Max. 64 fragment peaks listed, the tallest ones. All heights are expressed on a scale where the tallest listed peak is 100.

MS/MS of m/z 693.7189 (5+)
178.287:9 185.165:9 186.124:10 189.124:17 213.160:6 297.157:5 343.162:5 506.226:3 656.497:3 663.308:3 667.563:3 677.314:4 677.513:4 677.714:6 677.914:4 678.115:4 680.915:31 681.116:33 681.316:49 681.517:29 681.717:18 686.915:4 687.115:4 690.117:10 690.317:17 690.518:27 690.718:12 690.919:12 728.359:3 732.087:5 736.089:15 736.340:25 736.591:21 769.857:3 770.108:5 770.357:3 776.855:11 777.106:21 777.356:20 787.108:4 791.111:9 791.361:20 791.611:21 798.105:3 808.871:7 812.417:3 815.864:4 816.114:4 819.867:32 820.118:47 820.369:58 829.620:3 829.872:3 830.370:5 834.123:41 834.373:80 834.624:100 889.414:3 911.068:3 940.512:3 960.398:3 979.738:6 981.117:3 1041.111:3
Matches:
1) IVGKPDSDKPSMDMDQHFNGINHTFEYGDGI	0.60
2) none of these	0.40
Precursor neutral mass: 3463.558 Da
Identified fragments: 185.165 = a2, 189.124 = y2, 213.160 = b2, 343.162 = y4-H2O, 506.226 = y5-H2O, 690.117 = precursor-H2O^5, 690.317 = precursor-NH3^5, 690.518 = precursor-NH3^5 13C, 690.718 = precursor-NH3^5 13C2, 690.919 = precursor-NH3^5 13C3, 808.871 = b15++, 812.417 = b8, 940.512 = b9, 981.117 = b26+++

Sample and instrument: Sample origin: Escherichia coli. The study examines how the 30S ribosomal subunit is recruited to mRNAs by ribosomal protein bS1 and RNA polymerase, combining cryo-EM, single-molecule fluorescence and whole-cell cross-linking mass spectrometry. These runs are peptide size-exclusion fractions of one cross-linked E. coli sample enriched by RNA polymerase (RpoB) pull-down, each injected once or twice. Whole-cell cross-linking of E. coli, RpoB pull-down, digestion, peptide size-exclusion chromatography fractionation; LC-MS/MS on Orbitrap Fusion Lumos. Recorded for this sample: fraction: peptide SEC fraction 7. Digestion enzyme: trypsin. The peptide ions were fragmented by HCD; the mass spectrometer was Orbitrap Fusion Lumos.